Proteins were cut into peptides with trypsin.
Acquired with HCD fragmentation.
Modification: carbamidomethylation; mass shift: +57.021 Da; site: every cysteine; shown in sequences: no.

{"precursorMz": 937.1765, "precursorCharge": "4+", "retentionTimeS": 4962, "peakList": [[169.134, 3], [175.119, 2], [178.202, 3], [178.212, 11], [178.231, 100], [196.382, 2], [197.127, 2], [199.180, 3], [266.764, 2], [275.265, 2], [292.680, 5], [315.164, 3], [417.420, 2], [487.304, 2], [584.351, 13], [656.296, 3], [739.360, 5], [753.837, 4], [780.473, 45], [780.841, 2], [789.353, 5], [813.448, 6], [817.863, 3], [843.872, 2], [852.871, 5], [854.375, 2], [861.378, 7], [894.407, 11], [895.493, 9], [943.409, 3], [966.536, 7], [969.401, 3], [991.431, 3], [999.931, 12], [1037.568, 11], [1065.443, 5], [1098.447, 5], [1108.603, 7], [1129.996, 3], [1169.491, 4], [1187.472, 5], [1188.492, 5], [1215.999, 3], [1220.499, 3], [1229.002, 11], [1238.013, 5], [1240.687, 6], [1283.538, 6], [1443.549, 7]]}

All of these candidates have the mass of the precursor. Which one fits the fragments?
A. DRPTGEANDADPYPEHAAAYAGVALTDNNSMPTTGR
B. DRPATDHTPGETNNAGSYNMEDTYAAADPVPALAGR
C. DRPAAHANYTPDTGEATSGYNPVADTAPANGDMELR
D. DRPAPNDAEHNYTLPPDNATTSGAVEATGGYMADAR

B: DRPATDHTPGETNNAGSYNMEDTYAAADPVPALAGR. Matching the b and y ions to the spectrum gives 2 for A, 19 for B, 1 for C and 2 for D.

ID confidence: high
Explained peaks:
  780.473 y8
  584.351 y6
  999.931 b19^2+
  894.407 b8
  1229.002 b23-H2O^2+
  1037.568 y11
  895.493 y9
  966.536 y10
  861.378 b17^2+
  1108.603 y12
  789.353 b15^2+
  1187.472 b22^2+
  1065.443 b20^2+
  292.680 y6^2+
  1238.013 b23^2+
  852.871 b17-NH3^2+
  753.837 b14^2+
  991.431 b19-NH3^2+
  817.863 b16^2+
  169.134 internal PV-CO
  656.296 b6
  780.841 b15-NH3^2+
  175.119 y1
  197.127 internal PV
  487.304 y5